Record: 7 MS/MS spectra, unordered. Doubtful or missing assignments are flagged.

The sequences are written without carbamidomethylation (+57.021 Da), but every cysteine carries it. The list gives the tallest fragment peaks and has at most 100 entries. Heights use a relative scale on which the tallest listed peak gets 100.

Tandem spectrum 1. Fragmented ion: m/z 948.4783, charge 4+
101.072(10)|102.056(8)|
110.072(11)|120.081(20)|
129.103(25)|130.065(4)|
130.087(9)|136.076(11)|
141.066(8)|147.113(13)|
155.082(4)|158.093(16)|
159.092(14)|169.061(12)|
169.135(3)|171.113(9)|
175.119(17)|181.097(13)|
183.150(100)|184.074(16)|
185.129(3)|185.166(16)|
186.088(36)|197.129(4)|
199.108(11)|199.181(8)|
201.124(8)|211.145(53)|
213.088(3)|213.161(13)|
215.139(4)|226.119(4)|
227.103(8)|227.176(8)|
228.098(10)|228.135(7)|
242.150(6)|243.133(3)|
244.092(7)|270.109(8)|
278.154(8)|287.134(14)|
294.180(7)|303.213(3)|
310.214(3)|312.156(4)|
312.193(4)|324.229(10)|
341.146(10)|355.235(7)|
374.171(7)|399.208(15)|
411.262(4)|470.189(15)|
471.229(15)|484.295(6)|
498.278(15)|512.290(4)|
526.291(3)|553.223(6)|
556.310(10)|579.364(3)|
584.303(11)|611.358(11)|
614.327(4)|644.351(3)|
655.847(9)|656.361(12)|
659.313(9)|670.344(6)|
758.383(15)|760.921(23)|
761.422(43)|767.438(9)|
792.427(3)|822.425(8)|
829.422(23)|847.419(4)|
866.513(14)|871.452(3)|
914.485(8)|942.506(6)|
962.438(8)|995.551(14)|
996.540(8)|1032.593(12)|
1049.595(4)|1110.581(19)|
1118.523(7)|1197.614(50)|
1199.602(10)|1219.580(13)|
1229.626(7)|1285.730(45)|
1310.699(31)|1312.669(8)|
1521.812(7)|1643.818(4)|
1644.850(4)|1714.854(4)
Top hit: NATPENETFSILPDKGNFVAPTLLTGVDHTMTVMK with an M+2 precursor
Estimated probability: 70%
Alternatives: NATPENETFSILPDKGN[Deamidated]FVAPTLLTGVDHTMTVMK with an M+1 precursor 10%; NATPEN[Deamidated]ETFSILPDKGNFVAPTLLTGVDHTMTVMK with an M+1 precursor 5%
Deamidation and a 13C precursor both add about 1 Da.
Source protein: aldehyde dehydrogenase (NAD(+)) (NCU08669, Q7S8W6)
Observed mass: 3789.884 Da (M+2 peak)
Assignments (best match):
* 186.09 = b(2)
* 129.10 = y(1)-H2O
* 829.42 = b(15)^2
* 120.08 = imm(F)
* 158.09 = a(2)
* 287.13 = b(3)
* 147.11 = y(1)
* 1219.58 = y(11)
* 169.06 = b(2)-NH3
* 110.07 = imm(H)
* 130.09 = y(1)-NH3
* 102.06 = imm(E)
* 270.11 = b(3)-NH3
* 822.43 = y(15)^2
* 278.15 = y(2)
* 962.44 = y(8)
* 1118.52 = y(10)
* 1643.82 = y(15)
* 1714.85 = b(16)
* 847.42 = y(7)

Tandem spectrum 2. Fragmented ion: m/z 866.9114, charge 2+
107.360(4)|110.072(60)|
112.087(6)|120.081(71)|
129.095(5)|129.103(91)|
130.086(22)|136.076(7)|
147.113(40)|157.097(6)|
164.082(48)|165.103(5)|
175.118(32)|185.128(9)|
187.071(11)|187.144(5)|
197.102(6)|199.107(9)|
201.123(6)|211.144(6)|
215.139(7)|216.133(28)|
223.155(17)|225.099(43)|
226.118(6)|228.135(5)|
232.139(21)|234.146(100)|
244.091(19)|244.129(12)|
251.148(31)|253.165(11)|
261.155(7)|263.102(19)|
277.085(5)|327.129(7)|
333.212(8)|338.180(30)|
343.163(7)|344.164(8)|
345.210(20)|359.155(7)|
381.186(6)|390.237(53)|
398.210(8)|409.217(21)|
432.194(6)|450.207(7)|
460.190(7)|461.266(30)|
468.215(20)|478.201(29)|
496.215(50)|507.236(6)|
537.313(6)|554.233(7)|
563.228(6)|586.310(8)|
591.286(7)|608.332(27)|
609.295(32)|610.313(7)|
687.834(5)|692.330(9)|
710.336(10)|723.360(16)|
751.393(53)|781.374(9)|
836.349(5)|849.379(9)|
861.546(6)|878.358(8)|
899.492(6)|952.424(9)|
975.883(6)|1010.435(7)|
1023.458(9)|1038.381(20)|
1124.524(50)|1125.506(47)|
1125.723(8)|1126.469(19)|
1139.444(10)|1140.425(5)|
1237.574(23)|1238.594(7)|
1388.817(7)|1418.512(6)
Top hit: N[Deamidated]GVSHLTANDDFAGVSK
Estimated probability: 98%
Mods: deamidation on N1
Formula: C73H113N21O28
Calculated monoisotopic mass: 1731.8064 Da
Explained intensity: 65%
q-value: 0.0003
Source protein: Acetyl-CoA carboxylase (NCU08535, Q7SBL5)
Observed mass: 1731.808 Da
Residues whose order the peaks leave open: N1-S4, N9-D10
Assignments:
* 234.15 = y(2)
* 129.10 = y(1)-H2O
* 120.08 = imm(F)
* 110.07 = imm(H)
* 390.24 = y(4)
* 1124.52 = y(11)
* 496.22 = b(5)
* 225.10 = SH internal
* 147.11 = y(1)
* 609.30 = b(6)
* 251.15 = HL internal
* 338.18 = SHL internal
* 461.27 = y(5)
* 478.20 = b(5)-H2O
* 216.13 = y(2)-H2O
* 608.33 = y(6)
* 1237.57 = y(12)
* 130.09 = y(1)-NH3
* 468.22 = y(9)-NH3^2
* 263.10 = DF internal
* 223.16 = HL-CO internal
* 723.36 = y(7)
* 244.13 = a(3)
* 710.34 = b(7)
* 1023.46 = y(10)
* 952.42 = y(9)
* 781.37 = b(8)
* 692.33 = b(7)-H2O
* 333.21 = y(3)
* 591.29 = b(6)-H2O
* 610.31 = y(12)-H2O^2
* 359.16 = b(4)
* 215.14 = LT internal
* 554.23 = b(11)-H2O^2
* 1010.44 = b(10)
* 157.10 = GV internal
* 381.19 = GVSH internal
* 197.10 = SH-CO internal
* 228.14 = AGV internal
* 687.83 = y(13)^2
* 187.14 = LT-CO internal

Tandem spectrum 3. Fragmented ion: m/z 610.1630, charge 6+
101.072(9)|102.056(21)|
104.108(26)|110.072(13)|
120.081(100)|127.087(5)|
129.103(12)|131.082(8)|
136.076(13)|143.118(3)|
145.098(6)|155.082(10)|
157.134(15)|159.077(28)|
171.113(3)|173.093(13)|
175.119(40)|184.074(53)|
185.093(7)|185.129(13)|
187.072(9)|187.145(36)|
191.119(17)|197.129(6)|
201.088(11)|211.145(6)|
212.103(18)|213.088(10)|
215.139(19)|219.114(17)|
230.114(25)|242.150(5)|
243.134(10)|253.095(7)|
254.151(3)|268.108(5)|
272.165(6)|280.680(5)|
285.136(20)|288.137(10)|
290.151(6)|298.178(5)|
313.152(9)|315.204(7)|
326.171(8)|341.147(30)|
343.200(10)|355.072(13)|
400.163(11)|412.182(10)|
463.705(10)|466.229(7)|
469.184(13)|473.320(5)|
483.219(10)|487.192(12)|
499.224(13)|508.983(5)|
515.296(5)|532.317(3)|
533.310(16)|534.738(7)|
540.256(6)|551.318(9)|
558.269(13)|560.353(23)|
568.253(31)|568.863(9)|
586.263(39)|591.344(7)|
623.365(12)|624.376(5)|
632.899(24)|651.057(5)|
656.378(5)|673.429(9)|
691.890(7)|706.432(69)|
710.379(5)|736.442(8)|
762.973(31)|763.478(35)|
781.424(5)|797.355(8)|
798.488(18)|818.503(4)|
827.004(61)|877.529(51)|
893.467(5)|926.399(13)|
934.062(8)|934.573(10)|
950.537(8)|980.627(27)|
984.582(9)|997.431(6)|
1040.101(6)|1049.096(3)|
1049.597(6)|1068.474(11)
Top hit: FHDSVPGGEAAFASALETLTGALFQRPPLISAVKR with an M+2 precursor
Estimated probability: 99%
Mods: none
Formula: C166H261N45O48
Calculated monoisotopic mass: 3652.9366 Da
Explained intensity: 79%
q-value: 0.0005
Source protein: H/ACA ribonucleoprotein complex subunit CBF5 (NCU01290, Q1K6T3)
Observed mass: 3654.934 Da (M+2 peak)
Residues whose order the peaks leave open: F1-H2, P6-G8, F12-L16, P27-L29, A32-K34
Assignments:
* 120.08 = imm(F)
* 706.43 = y(12)^2
* 827.00 = y(15)^2
* 877.53 = y(16)^2
* 175.12 = y(1)
* 586.26 = b(5)
* 187.15 = TL-CO internal
* 763.48 = y(13)^2+i
* 762.97 = y(13)^2
* 568.25 = b(5)-H2O
* 341.15 = PGGE internal
* 159.08 = AS internal
* 980.63 = y(9)
* 230.11 = ASA internal
* 632.90 = y(11)^2
* 560.35 = y(5)
* 102.06 = imm(E)
* 285.14 = b(2)
* 215.14 = TL internal
* 212.10 = PGG internal
* 798.49 = y(14)^2
* 219.11 = AF internal
* 191.12 = AF-CO internal
* 157.13 = AL-CO internal
* 558.27 = a(5)
* 469.18 = b(4)-H2O
* 110.07 = imm(H)
* 173.09 = EA-CO internal
* 926.40 = b(9)
* 185.13 = AL internal
* 499.22 = b(10)^2
* 487.19 = b(4)
* 201.09 = EA internal
* 400.16 = b(3)
* 1068.47 = b(11)
* 243.13 = LE internal
* 155.08 = PG internal
* 483.22 = PGGEAA internal
* 412.18 = PGGEA internal
* 463.71 = b(9)^2
* 343.20 = ASAL internal
* 568.86 = y(10)^2
* 187.07 = GE internal
* 673.43 = y(6)
* 101.07 = imm(Q)
* 984.58 = y(18)^2
* 131.08 = AS-CO internal
* 797.36 = b(8)
* 934.06 = y(17)^2
* 534.74 = b(11)^2
* 253.10 = HD internal
* 272.17 = y(5)-NH3^2
* 1049.60 = y(19)^2+i
* 197.13 = VP internal
* 997.43 = b(10)
* 1040.10 = y(19)-H2O^2
* 211.15 = PL internal
* 290.15 = AAF internal
* 473.32 = y(4)
* 280.68 = y(5)^2
* 242.15 = GAL internal
* 127.09 = PG-CO internal
* 508.98 = y(13)^3
* 624.38 = y(11)-NH3^2
* 818.50 = y(15)-NH3^2
* 254.15 = VPG internal
* 143.12 = AV-CO internal
* 171.11 = AV internal
* 1049.10 = y(19)^2

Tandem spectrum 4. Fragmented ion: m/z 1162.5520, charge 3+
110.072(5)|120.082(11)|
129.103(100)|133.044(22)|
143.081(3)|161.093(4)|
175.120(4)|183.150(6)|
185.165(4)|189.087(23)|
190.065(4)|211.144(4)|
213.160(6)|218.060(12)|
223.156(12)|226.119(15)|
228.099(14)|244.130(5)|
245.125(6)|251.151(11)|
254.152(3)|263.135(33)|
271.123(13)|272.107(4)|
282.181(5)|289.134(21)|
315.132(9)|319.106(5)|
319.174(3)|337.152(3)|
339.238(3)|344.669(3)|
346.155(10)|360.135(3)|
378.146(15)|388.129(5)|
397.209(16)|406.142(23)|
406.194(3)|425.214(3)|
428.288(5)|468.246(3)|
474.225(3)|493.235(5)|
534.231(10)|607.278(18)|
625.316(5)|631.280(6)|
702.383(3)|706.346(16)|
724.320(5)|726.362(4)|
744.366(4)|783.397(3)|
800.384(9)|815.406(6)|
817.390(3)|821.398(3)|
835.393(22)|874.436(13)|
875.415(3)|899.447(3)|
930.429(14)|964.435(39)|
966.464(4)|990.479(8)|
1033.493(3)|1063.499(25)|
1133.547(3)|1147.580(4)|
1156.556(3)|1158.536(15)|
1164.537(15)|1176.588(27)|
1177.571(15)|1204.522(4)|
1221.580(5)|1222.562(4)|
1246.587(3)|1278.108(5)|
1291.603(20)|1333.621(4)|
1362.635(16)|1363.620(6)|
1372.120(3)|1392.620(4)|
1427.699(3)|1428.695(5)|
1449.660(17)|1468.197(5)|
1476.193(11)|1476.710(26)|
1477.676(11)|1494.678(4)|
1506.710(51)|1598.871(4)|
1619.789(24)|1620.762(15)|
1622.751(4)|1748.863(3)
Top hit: STGCKPIADIDSFTEDKLGSADLVEEVNSSGSR with an M+1 precursor
Estimated probability: 99%
Mods: only the fixed ones
Formula: C144H234N40O58S
Calculated monoisotopic mass: 3483.6311 Da
Explained intensity: 60%
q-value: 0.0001
Source protein: T-complex protein 1 subunit delta (NCU02839, Q7RV38)
Observed mass: 3484.634 Da (M+1 peak)
Residues whose order the peaks leave open: S1-T2, G3-C4, S12-F13, T14-E15, G31-S32
Assignments:
* 1506.71 = y(15)
* 964.44 = y(9)
* 1176.59 = y(11)
* 1063.50 = y(10)
* 1619.79 = y(16)
* 406.14 = b(4)
* 189.09 = b(2)
* 835.39 = y(8)
* 133.04 = imm(C(cam))
* 289.13 = CK internal
* 1291.60 = y(12)
* 607.28 = y(6)
* 1449.66 = y(14)
* 706.35 = y(7)
* 1362.64 = y(13)
* 397.21 = PIAD internal
* 378.15 = a(4)
* 1158.54 = b(11)
* 930.43 = b(9)
* 228.10 = b(3)-H2O
* 874.44 = y(17)^2
* 218.06 = GC internal
* 1476.19 = y(28)^2
* 120.08 = imm(F)
* 346.16 = GCK internal
* 534.23 = b(5)
* 631.28 = b(6)
* 815.41 = b(8)
* 245.13 = y(2)-NH3
* 213.16 = LV internal
* 183.15 = PI-CO internal
* 625.32 = PIADID internal
* 244.13 = DK internal
* 282.18 = PIA internal
* 1221.58 = y(23)^2
* 388.13 = b(4)-H2O
* 319.11 = TGC internal
* 1278.11 = y(24)^2
* 493.24 = y(5)
* 744.37 = b(7)
* 161.09 = a(2)
* 726.36 = b(7)-H2O
* 1392.62 = b(13)
* 175.12 = y(1)
* 190.07 = GC-CO internal
* 1622.75 = b(15)
* 211.14 = PI internal
* 185.17 = LV-CO internal
* 1156.56 = prec-NH3^3
* 1427.70 = y(27)^2
* 319.17 = y(3)
* 339.24 = KPI internal
* 344.67 = y(7)-H2O^2
* 817.39 = y(8)-H2O

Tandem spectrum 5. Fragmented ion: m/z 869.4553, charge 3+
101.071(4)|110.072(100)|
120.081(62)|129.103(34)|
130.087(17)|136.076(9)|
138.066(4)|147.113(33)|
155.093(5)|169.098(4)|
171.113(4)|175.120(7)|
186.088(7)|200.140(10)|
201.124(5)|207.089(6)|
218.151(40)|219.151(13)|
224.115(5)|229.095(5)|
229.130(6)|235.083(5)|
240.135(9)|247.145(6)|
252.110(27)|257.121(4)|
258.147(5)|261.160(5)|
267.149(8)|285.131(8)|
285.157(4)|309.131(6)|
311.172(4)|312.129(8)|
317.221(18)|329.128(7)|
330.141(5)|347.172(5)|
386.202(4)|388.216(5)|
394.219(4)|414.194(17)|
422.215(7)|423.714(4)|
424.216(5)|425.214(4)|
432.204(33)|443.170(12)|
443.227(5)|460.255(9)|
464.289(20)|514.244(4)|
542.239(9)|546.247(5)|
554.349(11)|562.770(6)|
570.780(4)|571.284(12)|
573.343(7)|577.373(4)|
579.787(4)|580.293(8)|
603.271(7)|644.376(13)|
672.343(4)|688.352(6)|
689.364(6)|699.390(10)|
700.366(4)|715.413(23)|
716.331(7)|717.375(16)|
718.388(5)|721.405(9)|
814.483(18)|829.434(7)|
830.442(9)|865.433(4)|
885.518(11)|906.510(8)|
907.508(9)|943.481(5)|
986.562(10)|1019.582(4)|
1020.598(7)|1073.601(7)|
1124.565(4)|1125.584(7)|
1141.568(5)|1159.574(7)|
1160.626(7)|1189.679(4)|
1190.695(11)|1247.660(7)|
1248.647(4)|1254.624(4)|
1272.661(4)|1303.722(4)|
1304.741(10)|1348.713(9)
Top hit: EKQFAIPACNVTSSSTAVAALE[Methyl]AAR
Estimated probability: 85%
Mods: methylation on E22
Formula: C111H184N32O38S
Calculated monoisotopic mass: 2605.3170 Da
Explained intensity: 30%
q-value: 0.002
Source protein: Fructose-bisphosphate aldolase (fba, P53444)
Observed mass: 2605.344 Da
Residues whose order the peaks leave open: E1-K2, F4-N10, E22-A24
Assignments:
* 120.08 = imm(F)
* 715.41 = y(7)
* 814.48 = y(8)
* 644.38 = y(6)
* 443.17 = PACN internal
* 571.28 = b(10)-H2O^2
* 885.52 = y(9)
* 699.39 = b(6)-H2O
* 986.56 = y(10)
* 460.26 = y(4)
* 542.24 = PACNV internal
* 240.14 = b(2)-H2O
* 1348.71 = y(14)
* 580.29 = b(10)^2
* 329.13 = PAC internal
* 1160.63 = y(12)
* 175.12 = y(1)
* 1247.66 = y(13)
* 1159.57 = b(10)
* 573.34 = y(5)
* 1073.60 = y(11)
* 229.13 = y(2)-NH3
* 443.23 = y(4)-NH3
* 347.17 = QFA internal
* 1141.57 = b(10)-H2O
* 258.15 = b(2)
* 386.20 = b(3)
* 700.37 = b(6)-NH3
* 101.07 = imm(Q)

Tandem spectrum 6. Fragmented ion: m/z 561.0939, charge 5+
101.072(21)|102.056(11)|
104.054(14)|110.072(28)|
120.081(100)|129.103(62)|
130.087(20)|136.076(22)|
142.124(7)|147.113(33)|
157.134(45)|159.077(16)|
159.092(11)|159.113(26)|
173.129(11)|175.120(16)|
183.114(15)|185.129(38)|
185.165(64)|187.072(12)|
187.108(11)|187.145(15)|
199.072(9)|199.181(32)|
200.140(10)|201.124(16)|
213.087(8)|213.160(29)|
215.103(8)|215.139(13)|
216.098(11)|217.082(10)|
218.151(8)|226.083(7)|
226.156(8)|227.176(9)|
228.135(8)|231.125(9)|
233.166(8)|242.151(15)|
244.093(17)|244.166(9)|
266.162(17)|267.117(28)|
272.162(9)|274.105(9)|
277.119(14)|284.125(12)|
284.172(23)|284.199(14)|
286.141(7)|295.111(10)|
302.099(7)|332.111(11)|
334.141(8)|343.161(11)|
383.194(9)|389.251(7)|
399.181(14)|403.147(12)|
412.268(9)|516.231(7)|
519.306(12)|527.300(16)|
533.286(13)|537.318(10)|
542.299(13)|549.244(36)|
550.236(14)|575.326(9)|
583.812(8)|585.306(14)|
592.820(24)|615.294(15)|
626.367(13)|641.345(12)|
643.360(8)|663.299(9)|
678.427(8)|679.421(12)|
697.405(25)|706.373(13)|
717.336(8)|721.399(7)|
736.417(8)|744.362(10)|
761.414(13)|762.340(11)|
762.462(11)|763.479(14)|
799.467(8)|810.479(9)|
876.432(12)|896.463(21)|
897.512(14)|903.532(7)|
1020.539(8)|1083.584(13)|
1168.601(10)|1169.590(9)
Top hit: IVTDDAFLQVDQSALTGESLAVDKHK with an M+1 precursor
Estimated probability: 80%
Alternatives: IVTDDAFLQ[Deamidated]VDQSALTGESLAVDKHK 10%; IVTDDAFLQVDQ[Deamidated]SALTGESLAVDKHK 10%
Deamidation and a 13C precursor both add about 1 Da.
Source protein: Plasma membrane ATPase (pma-1, P07038)
Observed mass: 2800.433 Da (M+1 peak)
Assignments (best match):
* 120.08 = imm(F)
* 185.17 = a(2)
* 129.10 = y(1)-H2O
* 147.11 = y(1)
* 213.16 = b(2)
* 110.07 = imm(H)
* 697.41 = y(6)
* 592.82 = y(11)^2
* 284.17 = y(2)
* 896.46 = y(25)^3
* 101.07 = imm(Q)
* 130.09 = y(1)-NH3
* 266.16 = y(2)-H2O
* 527.30 = y(4)
* 615.29 = b(6)
* 897.51 = y(8)
* 284.20 = LAV internal
* 1083.58 = y(10)
* 542.30 = y(10)^2
* 626.37 = y(5)
* 533.29 = y(10)-H2O^2
* 403.15 = TDDA internal
* 332.11 = TDD internal
* 102.06 = imm(E)
* 343.16 = QVD internal
* 744.36 = b(7)-H2O
* 412.27 = y(3)
* 810.48 = y(7)
* 272.16 = SAL internal
* 274.11 = GES internal
* 583.81 = y(11)-H2O^2
* 334.14 = DAF internal
* 302.10 = DDA internal
* 286.14 = AVD internal

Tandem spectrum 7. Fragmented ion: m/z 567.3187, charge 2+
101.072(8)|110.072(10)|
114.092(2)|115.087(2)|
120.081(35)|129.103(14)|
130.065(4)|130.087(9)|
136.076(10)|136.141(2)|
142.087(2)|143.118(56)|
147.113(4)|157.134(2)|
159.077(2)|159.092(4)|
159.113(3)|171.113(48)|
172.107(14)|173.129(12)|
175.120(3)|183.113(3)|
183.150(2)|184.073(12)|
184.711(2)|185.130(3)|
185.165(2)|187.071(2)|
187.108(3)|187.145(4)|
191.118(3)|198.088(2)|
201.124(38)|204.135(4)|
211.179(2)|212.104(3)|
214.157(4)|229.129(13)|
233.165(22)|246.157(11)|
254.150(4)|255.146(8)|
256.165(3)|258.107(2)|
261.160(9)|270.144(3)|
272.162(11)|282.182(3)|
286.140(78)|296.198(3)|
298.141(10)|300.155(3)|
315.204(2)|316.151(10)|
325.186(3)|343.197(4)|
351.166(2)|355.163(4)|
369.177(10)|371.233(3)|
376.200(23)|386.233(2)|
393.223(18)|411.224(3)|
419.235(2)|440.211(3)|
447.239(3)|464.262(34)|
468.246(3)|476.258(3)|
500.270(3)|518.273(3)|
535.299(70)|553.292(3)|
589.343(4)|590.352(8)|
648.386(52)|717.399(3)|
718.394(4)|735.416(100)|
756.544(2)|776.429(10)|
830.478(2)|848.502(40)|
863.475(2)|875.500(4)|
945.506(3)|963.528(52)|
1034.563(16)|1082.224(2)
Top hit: VADLSLAAFGR[Methyl]
Estimated probability: 80%
Observed mass: 1132.623 Da
Assignments:
* 735.42 = y(7)
* 286.14 = b(3)
* 535.30 = y(5)
* 143.12 = a(2)
* 963.53 = y(9)
* 648.39 = y(6)
* 171.11 = b(2)
* 848.50 = y(8)
* 201.12 = LS internal
* 120.08 = imm(F)
* 464.26 = y(4)
* 376.20 = y(3)-NH3
* 393.22 = y(3)
* 1034.56 = y(10)
* 172.11 = y(1)-NH3
* 229.13 = y(2)-NH3
* 173.13 = LS-CO internal
* 246.16 = y(2)
* 272.16 = SLA internal
* 316.15 = DLS internal
* 298.14 = DLS-H2O internal
* 343.20 = SLAA internal
* 718.39 = y(7)-NH3
* 254.15 = SLA-H2O internal
* 518.27 = y(5)-NH3
* 447.24 = y(4)-NH3
* 468.25 = b(5)-H2O
* 185.13 = LA internal
* 256.17 = LAA internal
* 717.40 = y(7)-H2O
* 183.11 = LS-H2O internal
* 300.16 = ADL internal
* 945.51 = b(10)
* 187.07 = AD internal
* 159.08 = AD-CO internal
* 157.13 = LA-CO internal

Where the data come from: The specimen is from Neurospora crassa. The sample: strain: FGSC 2489; genotype: wild type; medium: Vogel's salts, pre-grown on 2% sucrose; treatment: cellobiose; dose: 0.5%; time: 2 minute. Proteins were cut into peptides with trypsin. The instrument used was Q Exactive.